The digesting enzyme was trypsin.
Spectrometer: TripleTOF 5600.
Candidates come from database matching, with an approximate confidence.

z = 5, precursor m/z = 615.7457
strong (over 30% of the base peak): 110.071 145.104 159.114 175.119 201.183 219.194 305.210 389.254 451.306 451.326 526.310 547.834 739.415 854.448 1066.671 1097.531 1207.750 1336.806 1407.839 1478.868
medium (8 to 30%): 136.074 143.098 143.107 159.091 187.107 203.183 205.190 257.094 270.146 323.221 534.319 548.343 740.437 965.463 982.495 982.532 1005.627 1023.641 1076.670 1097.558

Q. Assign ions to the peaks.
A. 110.071 is immonium H, 159.114 is internal SV-28, 175.119 is y1, 187.107 is internal SV, 305.210 is cleaved tag, 389.254 is y3, 526.310 is y4, 547.834 is b5(2+), 739.415 is y7, 854.448 is y8, 965.463 is y9-17, 982.495 is y9, 1005.627 is b4-18, 1023.641 is b4, 1076.670 is b5-18, 1097.531 is y10, 1207.750 is b6, 1336.806 is b7, 1407.839 is b8, 1478.868 is b9

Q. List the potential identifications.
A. (+304.21)-K(+304.21)GQTAIEAALTSVVDQDGGVHTLR, 99%

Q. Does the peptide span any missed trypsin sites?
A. The peptide has 1, after K1.

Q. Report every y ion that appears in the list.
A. y1, y3, y4, y7, y8, y9 and y10.